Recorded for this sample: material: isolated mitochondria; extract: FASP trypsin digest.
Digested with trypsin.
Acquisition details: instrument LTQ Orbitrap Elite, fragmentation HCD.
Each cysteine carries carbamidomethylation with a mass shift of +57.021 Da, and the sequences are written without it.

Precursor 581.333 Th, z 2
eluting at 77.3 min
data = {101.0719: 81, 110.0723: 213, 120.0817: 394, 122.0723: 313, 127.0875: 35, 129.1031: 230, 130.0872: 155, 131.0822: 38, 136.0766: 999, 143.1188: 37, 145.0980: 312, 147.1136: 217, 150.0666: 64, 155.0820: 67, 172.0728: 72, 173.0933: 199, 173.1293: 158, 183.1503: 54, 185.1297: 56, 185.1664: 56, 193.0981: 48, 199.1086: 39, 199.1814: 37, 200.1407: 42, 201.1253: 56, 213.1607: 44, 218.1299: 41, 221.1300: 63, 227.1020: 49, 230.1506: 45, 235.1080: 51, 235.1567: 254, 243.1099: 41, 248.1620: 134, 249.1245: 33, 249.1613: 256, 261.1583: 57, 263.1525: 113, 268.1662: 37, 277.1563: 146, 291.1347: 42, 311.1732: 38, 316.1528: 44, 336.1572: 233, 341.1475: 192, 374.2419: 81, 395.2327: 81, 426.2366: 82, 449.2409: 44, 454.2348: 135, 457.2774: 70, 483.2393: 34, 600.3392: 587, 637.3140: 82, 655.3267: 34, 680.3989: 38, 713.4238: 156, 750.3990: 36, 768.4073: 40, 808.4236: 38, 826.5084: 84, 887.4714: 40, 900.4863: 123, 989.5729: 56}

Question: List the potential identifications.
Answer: TAYLIPENIK [99%]

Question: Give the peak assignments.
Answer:
129.1031: y1-H2O
130.0872: y1-NH3
136.0766: immonium Y
145.0980: a2
147.1136: y1
155.0820: b2-H2O
173.0933: b2
199.1086: internal-PE-CO
227.1020: internal-PE
235.1080: internal-AY
249.1613: internal-YL-CO
277.1563: internal-YL
336.1572: b3
341.1475: internal-PEN
374.2419: y3
449.2409: b4
454.2348: internal-IPEN
600.3392: y5
713.4238: y6
826.5084: y7
989.5729: y8

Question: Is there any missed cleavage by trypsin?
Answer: No site was missed.

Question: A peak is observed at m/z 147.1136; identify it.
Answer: Peak m/z 147.1136 -> y1: the last residue (K), charge 1+.

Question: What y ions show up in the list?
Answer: y1, y3, y5, y6, y7 and y8.